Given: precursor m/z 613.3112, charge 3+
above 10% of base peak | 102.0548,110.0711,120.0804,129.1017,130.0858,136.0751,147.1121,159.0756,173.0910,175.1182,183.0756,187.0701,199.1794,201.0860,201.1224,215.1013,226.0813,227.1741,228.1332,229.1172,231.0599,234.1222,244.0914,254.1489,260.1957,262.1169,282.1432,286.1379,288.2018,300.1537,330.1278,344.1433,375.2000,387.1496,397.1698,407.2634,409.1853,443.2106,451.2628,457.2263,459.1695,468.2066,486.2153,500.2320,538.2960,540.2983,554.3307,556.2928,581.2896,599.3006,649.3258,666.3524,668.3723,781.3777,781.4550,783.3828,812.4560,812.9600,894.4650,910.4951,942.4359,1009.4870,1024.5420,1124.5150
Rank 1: LIDDVEENELNFFIK - very strong, 99%
Error: -1.5 ppm
Intensity explained: 41%
From protein: NADH dehydrogenase [ubiquinone] 1 beta subcomplex subunit 10 (Bm4587, A0A0H5S1U2)
Location: 136-150
Ion assignments: 102.0548 -> Imm-E, 120.0804 -> Imm-F, 129.1017 -> y1-H2O, 130.0858 -> y1-NH3, 147.1121 -> y1, 199.1794 -> a2, 227.1741 -> b2, 260.1957 -> y2, 330.1278 -> internal DDV, 344.1433 -> internal IDD, 375.2000 -> internal LNF, 407.2634 -> y3, 409.1853 -> internal NFF, 443.2106 -> internal IDDV, 457.2263 -> b4, 459.1695 -> internal DDVE, 486.2153 -> internal ENEL, 554.3307 -> y4, 556.2928 -> b5, 668.3723 -> y5, 781.4550 -> y6, 910.4951 -> y7, 1024.5420 -> y8

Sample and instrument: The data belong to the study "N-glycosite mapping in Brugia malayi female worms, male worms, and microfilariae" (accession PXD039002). The sample comes from Brugia malayi. The study maps N-linked glycosylation sites across the proteome of the filarial parasite Brugia malayi at three host stages: adult female worms, adult male worms and microfilariae. Tryptic peptides were deglycosylated with PNGase F in 18O water, either without enrichment (total) or after Fbs1-GYR enrichment of N-glycopeptides. Each stage sample was a pooled lysate analysed in technical triplicate. Conditions of this sample: material: whole worms; time: adult male; treatment: PNGase F deglycosylation in 18O water; extract: total tryptic peptides (no enrichment). Protease used: trypsin. The instrument in this experiment was Q Exactive.